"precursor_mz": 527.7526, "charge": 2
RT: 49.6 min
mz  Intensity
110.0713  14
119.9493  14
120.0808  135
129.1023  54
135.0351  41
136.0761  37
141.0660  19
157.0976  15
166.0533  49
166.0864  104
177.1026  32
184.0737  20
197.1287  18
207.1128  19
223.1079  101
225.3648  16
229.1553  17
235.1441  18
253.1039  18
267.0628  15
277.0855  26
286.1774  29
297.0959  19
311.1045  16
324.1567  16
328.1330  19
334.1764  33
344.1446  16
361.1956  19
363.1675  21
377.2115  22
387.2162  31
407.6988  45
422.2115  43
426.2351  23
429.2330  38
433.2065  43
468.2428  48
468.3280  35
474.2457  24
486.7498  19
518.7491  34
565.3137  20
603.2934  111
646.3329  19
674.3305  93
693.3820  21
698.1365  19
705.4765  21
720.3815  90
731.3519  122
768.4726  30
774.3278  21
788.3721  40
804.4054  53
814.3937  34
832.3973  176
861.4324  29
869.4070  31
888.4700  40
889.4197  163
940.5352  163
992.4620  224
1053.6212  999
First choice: RMVSEAGTGF [0.99]
Mass error: -0.6 ppm
Intensity explained: 33%
Bond coverage: 7 of 9
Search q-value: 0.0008
Organism: Homo sapiens
Residues whose order the peaks leave open: R1-V3
Annotated peaks:
m/z 120.08: immonium F
m/z 166.09: y1
m/z 223.11: y2
m/z 324.16: y3
m/z 363.17: y4-H2O
m/z 387.22: b3
m/z 407.70: b8-H2O++
m/z 474.25: b4
m/z 518.75: parent-H2O++
m/z 603.29: b5
m/z 646.33: a6
m/z 674.33: b6
m/z 731.35: b7
m/z 804.41: a8
m/z 814.39: b8-H2O
m/z 832.40: b8
m/z 889.42: b9

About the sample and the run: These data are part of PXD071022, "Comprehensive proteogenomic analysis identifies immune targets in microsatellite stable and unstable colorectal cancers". In terms of species, the sample is from Homo sapiens. Sample conditions: material: primary tumor tissue (colon); clinical group: mucinous adenocarcinoma; extract: HLA class I peptides (W6/32 immunoprecipitation). Keep in mind that nobody digested this sample with a protease before measuring it. Tandem mass spectra were obtained on Orbitrap Ascend.